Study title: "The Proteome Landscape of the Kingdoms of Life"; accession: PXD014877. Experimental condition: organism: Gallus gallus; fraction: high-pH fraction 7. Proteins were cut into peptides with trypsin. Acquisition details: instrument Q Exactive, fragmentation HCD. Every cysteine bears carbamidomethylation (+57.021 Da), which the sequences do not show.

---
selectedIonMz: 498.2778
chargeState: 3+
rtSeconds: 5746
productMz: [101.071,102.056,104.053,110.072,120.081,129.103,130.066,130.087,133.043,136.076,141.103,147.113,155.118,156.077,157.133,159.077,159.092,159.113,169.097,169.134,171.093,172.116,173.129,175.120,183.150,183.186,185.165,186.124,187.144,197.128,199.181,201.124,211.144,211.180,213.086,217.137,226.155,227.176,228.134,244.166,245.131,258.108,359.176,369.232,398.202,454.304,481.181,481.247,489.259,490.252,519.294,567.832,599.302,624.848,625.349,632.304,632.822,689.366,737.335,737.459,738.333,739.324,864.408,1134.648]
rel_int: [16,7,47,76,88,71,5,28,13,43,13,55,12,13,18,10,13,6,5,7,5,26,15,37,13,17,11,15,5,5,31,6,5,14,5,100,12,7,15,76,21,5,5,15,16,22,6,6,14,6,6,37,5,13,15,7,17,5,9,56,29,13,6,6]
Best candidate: MLNPDGKPSVPLPK (99%)
Chemical formula: C67H113N17O19S
Theoretical neutral mass: 1491.8119 Da
Explained intensity: 45%
Bond coverage: 6 of 13
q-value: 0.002
Observed mass: 1491.812 Da
Specificity: one end was not made by the enzyme
Peak assignments: 104.05 = immonium M, 129.10 = y1-H2O, 130.09 = y1-NH3, 147.11 = y1, 217.14 = a2, 226.16 = y2-H2O, 244.17 = y2, 245.13 = b2, 359.18 = b3, 369.23 = y7++, 398.20 = PDGK internal, 454.30 = y4, 567.83 = y11++, 624.85 = y12++, 625.35 = y12++ M+1, 737.46 = y7, 1134.65 = y11